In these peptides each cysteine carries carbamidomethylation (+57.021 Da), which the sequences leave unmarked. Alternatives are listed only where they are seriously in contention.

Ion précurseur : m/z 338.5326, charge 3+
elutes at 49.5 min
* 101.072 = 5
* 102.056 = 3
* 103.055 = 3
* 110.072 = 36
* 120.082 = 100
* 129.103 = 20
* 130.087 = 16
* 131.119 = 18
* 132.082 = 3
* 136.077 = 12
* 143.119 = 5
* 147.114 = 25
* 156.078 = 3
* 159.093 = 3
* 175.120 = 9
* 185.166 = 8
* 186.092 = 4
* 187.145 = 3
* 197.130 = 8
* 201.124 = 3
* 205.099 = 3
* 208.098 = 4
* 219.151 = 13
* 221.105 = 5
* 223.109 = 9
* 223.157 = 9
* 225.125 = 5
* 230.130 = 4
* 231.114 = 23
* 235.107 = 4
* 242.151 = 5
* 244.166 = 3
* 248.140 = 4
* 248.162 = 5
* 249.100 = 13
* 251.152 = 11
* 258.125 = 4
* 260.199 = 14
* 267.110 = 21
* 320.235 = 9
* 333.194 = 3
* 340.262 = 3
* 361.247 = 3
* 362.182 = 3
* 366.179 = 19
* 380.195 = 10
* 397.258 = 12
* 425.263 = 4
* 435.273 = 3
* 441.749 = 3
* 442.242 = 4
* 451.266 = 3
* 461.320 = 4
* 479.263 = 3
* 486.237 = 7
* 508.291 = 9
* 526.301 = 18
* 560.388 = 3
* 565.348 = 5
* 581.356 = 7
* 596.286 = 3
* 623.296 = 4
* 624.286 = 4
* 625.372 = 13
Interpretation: LQFVEHIK [99%]
Mods: none
Monoisotopic mass: 1012.5706 Da
Error: +5.3 ppm
Share of listed intensity explained: 63%
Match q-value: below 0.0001
Protein match: Dolichyl-diphosphooligosaccharide--protein glycosyltransferase subunit WBP1 (WBP1, A0A1D8PF22)
Residues: 265-272
Species: Candida albicans
Precursor neutral mass: 1012.576 Da
Residues the ladder does not order: L1-Q2
Fragment assignments:
y1	147.114
y2	260.199
y3	397.258
y4	526.301
y5	625.372
b2	242.151
y1-H2O	129.103
y1-NH3	130.087
y4-H2O	508.291
y7-H2O++	441.749
y7-NH3++	442.242
b2-NH3	225.125
internal HI-CO	223.157
internal EH-H2O	249.100
internal HI	251.152
internal EH	267.110
internal EHI-H2O	362.182
internal VEH	366.179
internal EHI	380.195
internal VEHI	479.263
Imm-Q	101.072
Imm-E	102.056
Imm-H	110.072
Imm-F	120.082

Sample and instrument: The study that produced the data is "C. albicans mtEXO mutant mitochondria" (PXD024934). Biological source: Candida albicans. Proteins were subjected to digestion with trypsin. Setup: LTQ Orbitrap Elite, HCD.